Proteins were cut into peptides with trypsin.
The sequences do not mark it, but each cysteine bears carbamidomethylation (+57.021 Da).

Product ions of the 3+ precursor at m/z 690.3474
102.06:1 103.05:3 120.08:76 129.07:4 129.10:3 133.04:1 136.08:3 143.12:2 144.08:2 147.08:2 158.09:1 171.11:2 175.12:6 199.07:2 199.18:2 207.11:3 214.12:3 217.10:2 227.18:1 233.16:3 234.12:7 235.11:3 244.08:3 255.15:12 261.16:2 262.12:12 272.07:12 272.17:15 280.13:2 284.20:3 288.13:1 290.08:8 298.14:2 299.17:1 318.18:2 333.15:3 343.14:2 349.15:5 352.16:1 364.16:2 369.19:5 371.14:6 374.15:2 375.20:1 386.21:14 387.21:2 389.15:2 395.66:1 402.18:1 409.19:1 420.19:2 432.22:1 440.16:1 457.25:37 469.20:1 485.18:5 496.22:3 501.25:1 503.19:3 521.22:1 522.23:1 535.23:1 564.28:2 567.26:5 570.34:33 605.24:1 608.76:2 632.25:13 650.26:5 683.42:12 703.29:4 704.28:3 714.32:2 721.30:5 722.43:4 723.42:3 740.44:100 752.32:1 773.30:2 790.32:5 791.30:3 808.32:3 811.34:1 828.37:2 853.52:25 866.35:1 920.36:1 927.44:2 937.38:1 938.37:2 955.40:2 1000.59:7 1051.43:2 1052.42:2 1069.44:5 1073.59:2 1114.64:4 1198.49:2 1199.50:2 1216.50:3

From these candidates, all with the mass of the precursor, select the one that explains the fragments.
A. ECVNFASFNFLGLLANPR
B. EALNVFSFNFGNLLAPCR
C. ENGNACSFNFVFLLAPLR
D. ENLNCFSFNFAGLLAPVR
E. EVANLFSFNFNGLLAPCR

Answer: A, ECVNFASFNFLGLLANPR. Counting the matched b and y ions gives 19 for A, 1 for B, 1 for C, 1 for D and 1 for E.

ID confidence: confident, 99%
Ion assignments: 740.44 y7, 120.08 imm. F, 457.25 y4, 570.34 y5, 853.52 y8, 272.17 y2, 386.21 y3, 632.25 b5-H2O, 272.07 b2-H2O, 255.15 y2-NH3, 683.42 y6, 262.12 int(NF), 290.08 b2, 234.12 int(NF-CO), 1000.59 y9, 175.12 y1, 371.14 b3-H2O, 1069.44 b9, 369.19 y3-NH3, 790.32 b7-H2O, 721.30 b6, 650.26 b5, 349.15 int(SFN), 485.18 b4-H2O, 703.29 b6-H2O, 1114.64 y10, 808.32 b7, 284.20 int(LGL), 503.19 b4, 1216.50 b10, 207.11 int(SF-CO), 496.22 int(SFNF), 235.11 int(SF), 791.30 b7-NH3, 723.42 y7-NH3, 233.16 int(FL-CO), 214.12 int(VN), 333.15 int(NFA), 1199.50 b10-H2O iso1, 389.15 b3, 420.19 int(NFAS), 1198.49 b10-H2O, 1052.42 b9-NH3, 199.18 int(LL-CO), 143.12 int(LG-CO), 171.11 int(LG), 217.10 int(SF-H2O), 955.40 b8, 374.15 int(CVN), 938.37 b8-NH3, 261.16 int(FL), 1051.43 b9-H2O, 318.18 int(FLG), 102.06 a1, 227.18 int(LL), 133.04 imm. C(cam), 521.22 int(CVNF), 409.19 int(FNF), 375.20 int(NFL), 158.09 y1-NH3, 299.17 int(LAN), 432.22 int(VNFA)